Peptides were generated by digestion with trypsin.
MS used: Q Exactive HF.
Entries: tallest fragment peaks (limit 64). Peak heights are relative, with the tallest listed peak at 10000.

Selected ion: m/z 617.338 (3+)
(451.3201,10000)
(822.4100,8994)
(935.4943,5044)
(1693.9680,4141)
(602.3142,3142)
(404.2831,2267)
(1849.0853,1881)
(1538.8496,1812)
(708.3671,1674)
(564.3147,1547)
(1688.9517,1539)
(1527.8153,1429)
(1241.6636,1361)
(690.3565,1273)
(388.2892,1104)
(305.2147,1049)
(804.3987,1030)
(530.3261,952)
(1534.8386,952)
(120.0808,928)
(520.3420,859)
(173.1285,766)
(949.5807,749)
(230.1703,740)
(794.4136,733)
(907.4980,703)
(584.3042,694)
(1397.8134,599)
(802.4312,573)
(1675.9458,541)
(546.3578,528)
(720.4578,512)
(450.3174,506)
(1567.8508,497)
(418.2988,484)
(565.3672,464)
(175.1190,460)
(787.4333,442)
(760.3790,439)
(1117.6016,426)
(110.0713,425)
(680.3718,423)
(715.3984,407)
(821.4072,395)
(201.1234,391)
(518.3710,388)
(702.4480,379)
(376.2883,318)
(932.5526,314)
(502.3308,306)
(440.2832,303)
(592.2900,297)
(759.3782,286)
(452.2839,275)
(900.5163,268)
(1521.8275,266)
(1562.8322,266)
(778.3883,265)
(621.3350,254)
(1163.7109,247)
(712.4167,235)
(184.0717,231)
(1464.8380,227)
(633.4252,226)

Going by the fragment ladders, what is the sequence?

Neutral precursor mass: 1848.992 Da, from m/z 617.338 at charge 3+.

y ladder as read from the C-terminus, with water plus a proton (19.018) as the base:
y1 451.3201: +432.3023 = K(+304.21)
y2 602.3142: +150.9941 = C(+47.98)
y3 715.3984: +113.0842 = L/I
y4 802.4312: +87.0328 = S
Going from the last y ion to the whole peptide (MH+): 1047.57 = a stretch of undetermined residues

b series | from N-terminus | start H+ (1.007):
b1 404.2831: +403.2758 = V with the terminal +304.21
b2 564.3147: +160.0316 = C(+57.02)
b3 621.3350: +57.0203 = G
b4 708.3671: +87.0321 = S
b5 822.4100: +114.0429 = N
b6 935.4943: +113.0843 = L/I

b 935.4943 plus y 802.4312 differs from the neutral mass plus two protons by 113.08 = L/I

The match is the peptide (+304.21)-VC(+57.02)GSNLLSIC(+47.98)K(+304.21). Its calculated mass is 1848.993 Da. The masses do not tell L from I, so that choice is not read from the ladders.

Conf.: high, 90%
Peak annotations: internal LS-CO = 173.1285 | internal LS = 201.1234 | tag ion = 305.2147 | a1 = 376.2883 | b1 = 404.2831 | y1 = 451.3201 | b2 = 564.3147 | y2-H2O = 584.3042 | y2 = 602.3142 | b3 = 621.3350 | a4 = 680.3718 | b4-H2O = 690.3565 | b4 = 708.3671 | y3 = 715.3984 | a5 = 794.4136 | y4 = 802.4312 | b5-H2O = 804.3987 | b5 = 822.4100 | a6 = 907.4980 | b6 = 935.4943 | b8-H2O = 1117.6016